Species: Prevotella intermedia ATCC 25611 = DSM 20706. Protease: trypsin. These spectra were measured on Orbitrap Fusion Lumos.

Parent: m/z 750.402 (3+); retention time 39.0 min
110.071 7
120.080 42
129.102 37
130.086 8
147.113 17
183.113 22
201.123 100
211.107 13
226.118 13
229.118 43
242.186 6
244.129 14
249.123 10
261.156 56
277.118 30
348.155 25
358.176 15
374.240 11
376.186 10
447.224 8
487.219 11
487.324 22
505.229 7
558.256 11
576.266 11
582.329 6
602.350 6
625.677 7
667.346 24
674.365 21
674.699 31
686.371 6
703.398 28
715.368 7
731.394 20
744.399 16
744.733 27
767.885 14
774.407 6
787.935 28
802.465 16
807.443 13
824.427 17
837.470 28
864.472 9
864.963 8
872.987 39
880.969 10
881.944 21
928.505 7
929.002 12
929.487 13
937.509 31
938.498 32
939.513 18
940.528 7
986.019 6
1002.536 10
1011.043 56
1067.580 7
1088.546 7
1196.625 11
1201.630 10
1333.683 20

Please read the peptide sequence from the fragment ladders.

Precursor: m/z 750.402; charge: 3+; neutral mass: 2248.184 Da.

y ladder, read from the C-terminal end, beginning with water plus a proton (19.018):
y1 147.113: +128.095 = K
y2 261.156: +114.043 = N
y3 374.240: +113.084 = L/I
y4 487.324: +113.084 = L/I
y5 602.350: +115.026 = D
y6 703.398: +101.048 = T
y7 802.465: +99.067 = V
y9 1067.580: +265.115 = a gap, perhaps H + Q
y10 1196.625: +129.045 = E
y11 1333.683: +137.058 = H
Last y ion to whole peptide (MH+): 915.51 = an unassigned stretch

Reading from the N-terminal end, the b series starts at a proton (1.007):
b2 229.118: +228.111 = a gap, perhaps D + L/I, or E + V, or M + P
b3 376.186: +147.068 = F
b4 505.229: +129.043 = E
b5 576.266: +71.037 = A

Joining the ladders at b 576.266 and y 1333.683: 340.25 = an unassigned stretch

Putting the steps together: <gap 228.111>FEA<gap 340.25>HE<gap 265.115>VTDLLNK. This is not a full sequence. Read L as L or I.

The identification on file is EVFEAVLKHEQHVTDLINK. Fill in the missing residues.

EV weighs 228.111, for the gap of 228.111.
VLK weighs 340.247, for the gap of 340.25.
QH weighs 265.117, for the gap of 265.115.
Total: 2248.185 Da calculated, 2248.184 Da from the precursor.

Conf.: 0.99
Peaks accounted for:
147.113: y1
261.156: y2
374.240: y3
487.324: y4
602.350: y5
703.398: y6
802.465: y7
1067.580: y9
1196.625: y10
1333.683: y11
667.346: y11 2+
731.394: y12 2+
787.935: y13 2+
837.470: y14 2+
872.987: y15 2+
937.509: y16 2+
1011.043: y17 2+
674.365: y17 3+
229.118: b2
376.186: b3
505.229: b4
576.266: b5
824.427: b14 2+
881.944: b15 2+
129.102: y1-H2O
130.086: y1-NH3
244.129: y2-NH3
686.371: y6-NH3
864.472: y15-NH3 2+
928.505: y16-H2O 2+
929.002: y16-NH3 2+
1002.536: y17-NH3 2+
211.107: b2-H2O
358.176: b3-H2O
487.219: b4-H2O
558.256: b5-H2O
715.368: b12-H2O 2+
986.019: b17-H2O 2+
201.123: a2
744.399: precursor-H2O 3+
744.733: precursor-NH3 3+
242.186: LK internal
249.123: FE-CO internal
277.118: FE internal
348.155: FEA internal
447.224: VFEA internal
110.071: Imm-H
120.080: Imm-F
674.699: y17 3+ M+1